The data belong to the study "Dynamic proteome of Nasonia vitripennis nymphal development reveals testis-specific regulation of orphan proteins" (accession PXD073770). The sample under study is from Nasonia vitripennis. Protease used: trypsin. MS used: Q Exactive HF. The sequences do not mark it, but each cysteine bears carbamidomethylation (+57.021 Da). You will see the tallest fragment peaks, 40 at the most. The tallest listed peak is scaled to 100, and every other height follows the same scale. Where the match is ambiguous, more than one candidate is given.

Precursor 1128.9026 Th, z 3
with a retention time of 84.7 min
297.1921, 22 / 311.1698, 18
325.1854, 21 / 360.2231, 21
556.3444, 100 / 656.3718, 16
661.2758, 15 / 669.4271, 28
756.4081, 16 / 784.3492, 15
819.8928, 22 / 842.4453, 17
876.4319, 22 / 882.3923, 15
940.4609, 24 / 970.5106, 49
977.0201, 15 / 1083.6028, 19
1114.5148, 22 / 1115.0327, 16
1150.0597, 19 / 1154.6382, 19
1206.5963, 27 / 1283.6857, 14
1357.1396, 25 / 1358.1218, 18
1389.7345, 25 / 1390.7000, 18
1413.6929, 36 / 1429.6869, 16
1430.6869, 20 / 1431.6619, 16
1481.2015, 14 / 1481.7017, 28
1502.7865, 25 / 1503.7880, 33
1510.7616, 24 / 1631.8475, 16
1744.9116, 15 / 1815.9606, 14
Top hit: AGPVVTDNGNFILDWQFPDNVKDWPAVNQK (tentative, 60%) or none of these (tentative, 40%)
Assignments:
| m/z | ion |
|---|---|
| 656.3718 | y6 |
| 842.4453 | y7 |
| 1510.7616 | y13 |
| 1430.6869 | y24^2 |
| 1481.2015 | y25^2 |
| 325.1854 | b4 |
| 1413.6929 | b14 |
| 940.4609 | y8-NH3 |
| 297.1921 | a4 |
| 1481.7017 | y25^2 iso1 |